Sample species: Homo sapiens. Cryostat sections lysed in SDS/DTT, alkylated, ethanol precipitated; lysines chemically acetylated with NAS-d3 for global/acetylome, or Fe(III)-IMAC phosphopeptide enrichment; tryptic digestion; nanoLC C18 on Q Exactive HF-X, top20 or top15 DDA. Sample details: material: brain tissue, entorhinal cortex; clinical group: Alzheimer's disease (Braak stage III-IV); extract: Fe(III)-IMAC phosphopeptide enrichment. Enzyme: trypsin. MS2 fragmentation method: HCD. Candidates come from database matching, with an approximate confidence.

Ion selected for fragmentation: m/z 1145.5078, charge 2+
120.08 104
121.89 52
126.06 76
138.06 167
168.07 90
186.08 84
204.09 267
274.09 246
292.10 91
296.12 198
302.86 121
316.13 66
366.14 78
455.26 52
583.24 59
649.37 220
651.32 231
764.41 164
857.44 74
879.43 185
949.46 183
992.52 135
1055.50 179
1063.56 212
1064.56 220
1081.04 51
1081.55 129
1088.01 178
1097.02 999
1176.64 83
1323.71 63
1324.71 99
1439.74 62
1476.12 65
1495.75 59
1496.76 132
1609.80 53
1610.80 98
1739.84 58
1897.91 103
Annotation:
651.32 → y6
764.41 → y7
879.43 → y8
992.52 → y9
1063.56 → y10
1176.64 → y11
1323.71 → y12
1495.75 → y14
1609.80 → y15
296.12 → b3-H3PO4
583.24 → b6-H3PO4
120.08 → imm(F)
1064.56 → y10 iso1
1324.71 → y12 iso1
1610.80 → y15 iso1
Putative peptide: T[+79.9663]PDGTENGDFLALDLGGTNFR (prob. 0.90); TPDGT[+79.9663]ENGDFLALDLGGTNFR (prob. 0.05)
Positional isomers that this scan does not fully resolve.
Elemental formula: C95H145N26O38P
Monoisotopic mass: 2288.9951 Da
Explained intensity: 34%
Backbone bonds with an ion: 9 of 20
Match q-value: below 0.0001
Species: Homo sapiens
Residues whose order the peaks leave open: T1-E6, G8-D9, G16-R21